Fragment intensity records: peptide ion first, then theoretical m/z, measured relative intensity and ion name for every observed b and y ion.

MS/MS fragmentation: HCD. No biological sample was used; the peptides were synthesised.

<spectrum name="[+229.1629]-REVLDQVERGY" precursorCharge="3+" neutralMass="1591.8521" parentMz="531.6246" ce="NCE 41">
<mz>182.08 193.64 239.10 258.16 307.69 364.24 386.27 395.20 421.75 485.78 515.31 524.25 535.31 599.84 614.38 623.31 727.47 751.37 842.49 866.40 970.55 979.48 1069.62 1078.55 1207.60</mz>
<intensity>14 9 8 22 7 7 6 16 100 39 3 23 9 11 7 24 4 41 15 24 9 9 1 4 3</intensity>
<ann>"y1" "b1^2" "y2" "b2^2" "b3^2" "b4^2" "b1" "y3" "b5^2" "b6^2" "b2" "y4" "b7^2" "b8^2" "b3" "y5" "b4" "y6" "b5" "y7" "b6" "y8" "b7" "y9" "y10"</ann>
</spectrum>

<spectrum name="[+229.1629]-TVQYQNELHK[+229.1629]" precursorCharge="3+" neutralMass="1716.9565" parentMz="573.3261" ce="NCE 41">
<mz>257.17 313.71 331.22 376.28 430.29 513.33 558.34 626.42 721.41 755.46 849.47 869.50 963.51 1092.55 1160.63 1205.64</mz>
<intensity>40 4 17 71 44 62 100 17 31 4 16 7 11 10 3 2</intensity>
<ann>"y2^2" "y3^2" "b1" "y1" "b2" "y2" "b3" "y3" "b4" "y4" "b5" "y5" "b6" "b7" "y7" "b8"</ann>
</spectrum>

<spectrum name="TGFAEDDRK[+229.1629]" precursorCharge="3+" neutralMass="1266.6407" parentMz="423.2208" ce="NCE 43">
<mz>159.08 266.69 306.14 324.21 376.28 381.72 446.24 481.76 532.38 555.29 583.80</mz>
<intensity>32 70 3 100 58 20 15 57 2 16 18</intensity>
<ann>"b2" "y2^2" "b3" "y3^2" "y1" "y4^2" "y5^2" "y6^2" "y2" "y7^2" "y8^2"</ann>
</spectrum>

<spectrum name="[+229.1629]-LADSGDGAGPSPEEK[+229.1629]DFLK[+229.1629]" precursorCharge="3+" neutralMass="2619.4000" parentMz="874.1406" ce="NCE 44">
<mz>343.25 376.28 414.29 489.36 529.32 554.86 616.35 619.38 636.43 673.37 732.43 751.46 788.40 845.42 916.46 973.48 1070.53 1108.71 1157.56 1463.85 1550.88</mz>
<intensity>74 60 38 21 100 3 14 4 36 13 5 14 54 41 21 23 4 2 4 2 2</intensity>
<ann>"b1" "y1" "b2" "y2" "b3" "y5^2" "b4" "y6^2" "y3" "b5" "y8^2" "y4" "b6" "b7" "b8" "b9" "b10" "y5" "b11" "y8" "y9"</ann>
</spectrum>

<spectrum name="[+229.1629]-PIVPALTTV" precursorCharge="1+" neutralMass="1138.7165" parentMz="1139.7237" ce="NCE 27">
<mz>440.31 539.38 601.36 636.43 700.42 707.47 820.55 921.60 1022.64</mz>
<intensity>22 100 11 2 3 10 19 12 6</intensity>
<ann>"b2" "b3" "y6" "b4" "y7" "b5" "b6" "b7" "b8"</ann>
</spectrum>

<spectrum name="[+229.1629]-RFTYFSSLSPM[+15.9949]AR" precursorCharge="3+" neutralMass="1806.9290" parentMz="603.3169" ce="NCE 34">
<mz>175.12 193.64 245.63 246.16 317.70 399.23 472.76 490.24 516.28 559.80 577.28 616.34 659.85 690.36 708.38 777.39 781.90 797.45 864.42 944.52 1118.58</mz>
<intensity>66 6 14 11 12 26 48 36 43 96 51 59 100 20 13 20 16 14 18 8 14</intensity>
<ann>"y1" "b1^2" "y4^2" "y2" "b3^2" "b4^2" "b5^2" "y4" "b6^2" "b7^2" "y5" "b8^2" "b9^2" "y6" "b10^2" "y7" "b11^2" "b4" "y8" "b5" "b7"</ann>
</spectrum>

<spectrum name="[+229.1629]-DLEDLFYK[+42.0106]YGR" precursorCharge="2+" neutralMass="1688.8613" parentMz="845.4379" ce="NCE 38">
<mz>175.12 232.14 345.20 395.20 458.28 565.31 587.32 702.35 728.37 815.43 875.44 962.50 988.53 1103.55 1125.57 1345.68</mz>
<intensity>47 13 100 15 22 8 24 78 7 33 8 17 22 5 7 4</intensity>
<ann>"y1" "y2" "b1" "y3" "b2" "y4" "b3" "b4" "y5" "b5" "y6" "b6" "y7" "y8" "b7" "y10"</ann>
</spectrum>

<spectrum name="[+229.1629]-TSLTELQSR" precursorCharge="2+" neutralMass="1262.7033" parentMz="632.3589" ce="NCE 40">
<mz>175.12 262.15 331.22 390.21 418.25 503.29 531.33 632.38 761.42 874.51 933.50</mz>
<intensity>100 17 35 10 30 31 30 29 62 13 7</intensity>
<ann>"y1" "y2" "b1" "y3" "b2" "y4" "b3" "b4" "b5" "b6" "y8"</ann>
</spectrum>

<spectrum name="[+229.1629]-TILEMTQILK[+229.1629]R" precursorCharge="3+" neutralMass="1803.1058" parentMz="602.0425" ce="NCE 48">
<mz>175.12 323.23 331.22 379.78 443.81 444.30 494.33 532.38 557.39 559.85 624.37 645.46 680.91 686.43 737.45 758.54 815.50 817.47 886.60 918.52 987.65 1046.58 1118.69 1159.66 1247.73 1360.82</mz>
<intensity>70 4 74 4 4 82 4 7 65 12 5 9 11 100 4 7 5 25 7 9 11 11 11 4 11 7</intensity>
<ann>"y1" "y3^2" "b1" "y4^2" "y5^2" "b2" "y6^2" "y2" "b3" "y7^2" "y8^2" "y3" "y9^2" "b4" "y10^2" "y4" "b10^2" "b5" "y5" "b6" "y6" "b7" "y7" "b8" "y8" "y9"</ann>
</spectrum>

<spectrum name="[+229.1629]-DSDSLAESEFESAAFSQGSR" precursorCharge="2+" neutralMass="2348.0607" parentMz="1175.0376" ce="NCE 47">
<mz>175.12 262.15 319.17 345.20 432.23 447.23 534.26 547.26 634.29 681.33 747.37 752.37 818.41 823.41 910.44 947.45 1034.48 1039.48 1163.53 1186.55 1402.62</mz>
<intensity>27 4 7 47 13 4 6 100 46 3 27 4 18 2 5 10 4 1 5 1 2</intensity>
<ann>"y1" "y2" "y3" "b1" "b2" "y4" "y5" "b3" "b4" "y6" "b5" "y7" "b6" "y8" "y9" "b7" "b8" "y10" "b9" "y11" "y13"</ann>
</spectrum>

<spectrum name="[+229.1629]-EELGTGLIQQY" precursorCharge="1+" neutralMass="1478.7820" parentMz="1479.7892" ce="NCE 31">
<mz>182.08 310.14 359.21 438.20 488.26 601.34 658.36 759.41 816.43 879.46 929.51 1042.60 1170.66 1298.72</mz>
<intensity>1 2 12 2 31 28 21 26 60 1 100 60 32 16</intensity>
<ann>"y1" "y2" "b1" "y3" "b2" "b3" "b4" "b5" "b6" "y8" "b7" "b8" "b9" "b10"</ann>
</spectrum>

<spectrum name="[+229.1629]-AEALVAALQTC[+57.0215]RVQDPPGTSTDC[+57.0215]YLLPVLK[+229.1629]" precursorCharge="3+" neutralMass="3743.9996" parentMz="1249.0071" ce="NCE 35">
<mz>301.21 376.28 430.25 489.36 501.29 614.37 685.48 713.44 757.42 784.48 798.57 806.96 855.51 870.99 911.65 928.50 945.52 968.60 977.02 1074.71 1096.66 1104.59 1197.70 1234.74 1256.14 1855.99 1890.02</mz>
<intensity>5 15 10 11 12 16 44 13 3 9 9 1 9 5 3 100 3 4 1 1 2 1 1 5 1 5 5</intensity>
<ann>"b1" "y1" "b2" "y2" "b3" "b4" "y4" "b5" "b12^2" "b6" "y5" "b13^2" "b7" "b14^2" "y6" "b15^2" "y15^2" "b8" "b16^2" "y7" "b9" "b19^2" "b10" "y8" "b22^2" "b15" "y15"</ann>
</spectrum>

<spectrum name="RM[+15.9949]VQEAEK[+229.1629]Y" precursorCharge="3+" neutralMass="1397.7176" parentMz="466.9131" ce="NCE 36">
<mz>182.08 266.14 304.14 403.21 531.27 539.34 609.33 660.31 668.38 731.35 739.42 868.46</mz>
<intensity>34 14 24 62 57 100 8 82 68 20 26 9</intensity>
<ann>"y1" "b4^2" "b2" "b3" "b4" "y2" "b8^2" "b5" "y3" "b6" "y4" "y5"</ann>
</spectrum>